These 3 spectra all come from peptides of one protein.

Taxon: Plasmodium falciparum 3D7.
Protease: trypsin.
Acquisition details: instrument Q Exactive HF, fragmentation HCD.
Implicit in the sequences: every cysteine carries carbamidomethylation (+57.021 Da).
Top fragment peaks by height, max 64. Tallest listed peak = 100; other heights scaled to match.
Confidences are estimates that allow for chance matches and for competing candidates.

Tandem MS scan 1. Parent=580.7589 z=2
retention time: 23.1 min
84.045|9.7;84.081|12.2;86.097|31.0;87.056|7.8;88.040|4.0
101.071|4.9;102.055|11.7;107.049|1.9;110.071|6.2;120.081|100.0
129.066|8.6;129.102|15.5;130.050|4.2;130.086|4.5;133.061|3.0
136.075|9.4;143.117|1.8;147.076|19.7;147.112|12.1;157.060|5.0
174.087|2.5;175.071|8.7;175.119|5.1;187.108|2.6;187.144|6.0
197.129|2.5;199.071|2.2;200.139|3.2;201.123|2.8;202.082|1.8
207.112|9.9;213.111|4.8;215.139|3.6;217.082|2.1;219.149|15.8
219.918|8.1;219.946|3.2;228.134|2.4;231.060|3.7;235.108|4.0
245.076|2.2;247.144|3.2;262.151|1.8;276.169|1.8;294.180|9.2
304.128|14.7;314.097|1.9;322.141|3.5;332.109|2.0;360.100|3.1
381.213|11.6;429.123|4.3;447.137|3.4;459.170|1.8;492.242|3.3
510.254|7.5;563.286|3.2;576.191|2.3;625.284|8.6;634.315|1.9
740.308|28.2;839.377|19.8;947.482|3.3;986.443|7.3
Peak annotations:
147.112  y1 +K
294.180  y2 +F
381.213  y3 +S
510.254  y4 +E
625.284  y5 +D
740.308  y6 +D
839.377  y7 +V
986.443  y8 +F
175.071  b2 +SS
322.141  b3 +F
129.102  y1-H2O
130.086  y1-NH3
276.169  y2-H2O
492.242  y4-H2O
157.060  b2-H2O
304.128  b3-H2O
147.076  a2
199.071  int(ES-H2O)
207.112  int(SF-CO)
217.082  int(ES)
219.149  int(FV-CO)
231.060  int(DD)
235.108  int(SF)
245.076  int(DE)
247.144  int(FV)
314.097  int(DES-H2O)
332.109  int(DES)
447.137  int(DDES)
459.170  int(VDDE)
84.045  imm. E-H2O
84.081  imm. K-NH3
88.040  imm. D
102.055  imm. E
120.081  imm. F
Call: SSFVDDESFK - very high

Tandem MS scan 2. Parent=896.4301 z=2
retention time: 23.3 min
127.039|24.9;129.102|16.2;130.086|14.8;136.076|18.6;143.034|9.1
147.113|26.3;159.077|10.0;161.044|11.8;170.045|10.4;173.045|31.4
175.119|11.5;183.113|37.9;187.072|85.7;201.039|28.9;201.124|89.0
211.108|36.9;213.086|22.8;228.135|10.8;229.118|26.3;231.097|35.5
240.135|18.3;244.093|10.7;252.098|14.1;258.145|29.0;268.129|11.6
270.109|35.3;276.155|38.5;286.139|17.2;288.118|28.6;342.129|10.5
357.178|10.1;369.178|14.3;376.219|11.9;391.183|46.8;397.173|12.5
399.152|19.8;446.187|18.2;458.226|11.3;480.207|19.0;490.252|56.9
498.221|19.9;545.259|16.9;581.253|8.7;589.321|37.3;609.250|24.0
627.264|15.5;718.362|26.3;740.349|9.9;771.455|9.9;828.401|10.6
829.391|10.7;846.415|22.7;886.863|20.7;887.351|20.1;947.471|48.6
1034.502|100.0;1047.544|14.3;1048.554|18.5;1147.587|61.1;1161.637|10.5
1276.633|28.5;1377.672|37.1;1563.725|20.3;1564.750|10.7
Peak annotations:
147.113  y1 +K
276.155  y2 +E
391.183  y3 +D
490.252  y4 +V
589.321  y5 +V
718.362  y6 +E
846.415  y7 +Q
947.471  y8 +T
1034.502  y9 +S
1147.587  y10 +L
1276.633  y11 +E
1377.672  y12 +T
1563.725  y14 +GE
229.118  b2 +EV
286.139  b3 +G
129.102  y1-H2O
130.086  y1-NH3
828.401  y7-H2O
829.391  y7-NH3
211.108  b2-H2O
268.129  b3-H2O
397.173  b4-H2O
498.221  b5-H2O
627.264  b6-H2O
740.349  b7-H2O
201.124  a2
258.145  a3
159.077  int(GE-CO)
187.072  int(GE)
213.086  int(ET-H2O)
231.097  int(ET)
270.109  int(GET-H2O)
288.118  int(GET)
357.178  int(QEV)
446.187  int(STQE)
458.226  int(TQEV)
Call: EVGETELSTQEVVDEK - very high

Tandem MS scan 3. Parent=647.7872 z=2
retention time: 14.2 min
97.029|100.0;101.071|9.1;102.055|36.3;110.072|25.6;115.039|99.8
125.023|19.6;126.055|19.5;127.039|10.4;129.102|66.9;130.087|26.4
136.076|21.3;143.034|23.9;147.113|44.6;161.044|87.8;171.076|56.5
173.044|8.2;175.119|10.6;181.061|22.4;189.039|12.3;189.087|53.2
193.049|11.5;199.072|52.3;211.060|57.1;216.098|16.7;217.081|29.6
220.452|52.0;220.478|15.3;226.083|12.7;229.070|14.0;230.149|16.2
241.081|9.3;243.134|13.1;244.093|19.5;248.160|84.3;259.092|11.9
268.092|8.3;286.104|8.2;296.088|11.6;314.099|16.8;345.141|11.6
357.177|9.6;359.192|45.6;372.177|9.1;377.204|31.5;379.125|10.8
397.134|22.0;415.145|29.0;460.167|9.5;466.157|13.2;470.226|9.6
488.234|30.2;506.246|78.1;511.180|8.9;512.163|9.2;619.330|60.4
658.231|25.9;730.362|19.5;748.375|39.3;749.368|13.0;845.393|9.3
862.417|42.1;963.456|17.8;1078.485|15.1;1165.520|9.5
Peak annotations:
147.113  y1 +K
248.160  y2 +T
377.204  y3 +E
506.246  y4 +E
619.330  y5 +I
748.375  y6 +E
862.417  y7 +N
963.456  y8 +T
1078.485  y9 +D
1165.520  y10 +S
217.081  b2 +ES
129.102  y1-H2O
130.087  y1-NH3
230.149  y2-H2O
359.192  y3-H2O
488.234  y4-H2O
730.362  y6-H2O
845.393  y7-NH3
199.072  b2-H2O
314.099  b3-H2O
415.145  b4-H2O
658.231  b6-H2O
102.055  a1
189.087  a2
216.098  int(TN)
226.083  int(NE-H2O)
241.081  int(EE-H2O)
243.134  int(EI)
244.093  int(NE)
259.092  int(EE)
345.141  int(TNE)
357.177  int(NEI)
372.177  int(EIE)
460.167  int(DTNE)
Call: ESDTNEIEETK - very high

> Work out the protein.
Antigen 332, DBL-like protein (PF3D7_1149000, Q8IHN4).